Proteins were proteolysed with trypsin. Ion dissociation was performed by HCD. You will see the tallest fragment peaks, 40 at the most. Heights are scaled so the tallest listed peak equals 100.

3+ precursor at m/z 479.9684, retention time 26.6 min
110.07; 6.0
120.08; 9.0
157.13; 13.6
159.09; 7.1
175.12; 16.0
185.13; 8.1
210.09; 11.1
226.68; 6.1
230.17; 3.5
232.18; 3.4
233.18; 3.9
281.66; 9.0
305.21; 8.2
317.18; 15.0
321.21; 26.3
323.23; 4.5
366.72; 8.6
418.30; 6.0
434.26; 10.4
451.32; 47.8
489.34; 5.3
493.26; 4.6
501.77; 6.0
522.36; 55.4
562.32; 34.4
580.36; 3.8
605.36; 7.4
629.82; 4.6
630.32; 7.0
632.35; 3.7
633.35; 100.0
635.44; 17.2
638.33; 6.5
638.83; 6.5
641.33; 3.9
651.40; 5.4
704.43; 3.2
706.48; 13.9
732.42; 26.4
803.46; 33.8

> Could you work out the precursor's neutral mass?
Multiplying (m/z − 1.00728) by 3 gives a neutral mass of 1436.883 Da.

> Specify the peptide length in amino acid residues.
Length: 8 residues.

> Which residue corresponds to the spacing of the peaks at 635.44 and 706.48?
gap=71.04; residue=alanine (A); residue mass=71.04

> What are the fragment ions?
AL-CO internal at 157.13, AL internal at 185.13, cleaved tag at 305.21, b1 at 434.26, y1 at 451.32, y2 at 522.36, b2 at 562.32, a3 at 605.36, b3 at 633.35, y3 at 635.44, a4 at 704.43, y4 at 706.48, b4 at 732.42, b5 at 803.46

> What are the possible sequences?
{"[TMTpro]-EQAVALAK[TMTpro]": "high, 99%"}